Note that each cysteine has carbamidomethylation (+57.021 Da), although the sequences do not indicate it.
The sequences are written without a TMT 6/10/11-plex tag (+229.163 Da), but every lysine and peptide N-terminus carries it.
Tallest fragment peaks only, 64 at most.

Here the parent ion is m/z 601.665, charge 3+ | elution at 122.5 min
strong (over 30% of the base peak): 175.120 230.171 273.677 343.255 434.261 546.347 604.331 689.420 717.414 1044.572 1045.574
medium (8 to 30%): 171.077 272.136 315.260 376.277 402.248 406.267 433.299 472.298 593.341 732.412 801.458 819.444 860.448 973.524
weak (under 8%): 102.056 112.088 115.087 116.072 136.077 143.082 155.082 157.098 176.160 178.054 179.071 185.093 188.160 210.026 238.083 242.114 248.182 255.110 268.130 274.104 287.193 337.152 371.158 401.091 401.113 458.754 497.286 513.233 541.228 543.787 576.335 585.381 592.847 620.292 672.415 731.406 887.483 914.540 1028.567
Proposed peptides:
1. GFP[+15.9949]GLP[+15.9949]GPSGEP[+15.9949]GK | 75%
2. none of these | 25%
Assignments: 376.277 y1, 433.299 y2, 546.347 y3, 273.677 y3^2, 732.412 y5, 819.444 y6, 458.754 y7^2, 973.524 y8, 543.787 y9^2, 287.193 b1, 434.261 b2, 604.331 b4, 717.414 b5, 887.483 b7, 406.267 a2, 576.335 a4, 689.420 a5, 242.114 int(GPS), 268.130 int(P[+15.9949]GP), 274.104 int(SGE), 371.158 int(PSGE), 541.228 int(P[+15.9949]GPSGE), 102.056 immonium E, 230.171 intact tag

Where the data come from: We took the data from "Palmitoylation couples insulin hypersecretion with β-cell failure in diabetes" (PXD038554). Sampled organism(s): Mus musculus. Recorded for this sample: material: pancreatic islets; extract: acyl-RAC palmitoylated protein enrichment. The protein sample was treated with trypsin for digestion. Instrument: Q Exactive HF.